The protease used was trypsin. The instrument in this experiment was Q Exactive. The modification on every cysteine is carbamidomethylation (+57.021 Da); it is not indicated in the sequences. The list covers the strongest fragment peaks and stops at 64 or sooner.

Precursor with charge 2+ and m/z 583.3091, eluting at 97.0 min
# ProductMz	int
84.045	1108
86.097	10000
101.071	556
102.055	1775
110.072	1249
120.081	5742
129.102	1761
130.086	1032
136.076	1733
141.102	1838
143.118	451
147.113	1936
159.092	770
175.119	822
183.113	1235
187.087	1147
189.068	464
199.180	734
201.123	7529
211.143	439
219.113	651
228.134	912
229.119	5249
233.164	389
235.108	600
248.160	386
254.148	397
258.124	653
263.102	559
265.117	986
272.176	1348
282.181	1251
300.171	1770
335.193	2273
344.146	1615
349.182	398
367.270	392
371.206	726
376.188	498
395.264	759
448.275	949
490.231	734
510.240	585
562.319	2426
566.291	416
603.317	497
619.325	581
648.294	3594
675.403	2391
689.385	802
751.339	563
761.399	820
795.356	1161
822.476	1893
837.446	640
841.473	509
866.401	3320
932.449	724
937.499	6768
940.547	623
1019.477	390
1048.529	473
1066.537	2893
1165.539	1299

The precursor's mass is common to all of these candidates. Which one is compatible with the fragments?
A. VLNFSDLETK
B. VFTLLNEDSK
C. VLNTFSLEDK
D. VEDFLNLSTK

D, peptide VEDFLNLSTK.

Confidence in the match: 99%
Annotated peaks: 86.097 imm. L/I | 201.123 a2 | 937.499 y8 | 120.081 imm. F | 229.119 b2 | 1066.537 y9 | 562.319 y5 | 675.403 y6 | 335.193 y3 | 147.113 y1 | 822.476 y7 | 102.055 imm. E | 129.102 y1-18 | 344.146 b3 | 84.045 imm. E-18 | 130.086 y1-17 | 448.275 y4 | 228.134 internal-LN | 490.231 internal-DFLN | 235.108 internal-DF-28 | 263.102 internal-DF | 376.188 internal-DFL | 1048.529 y9-18 | 248.160 y2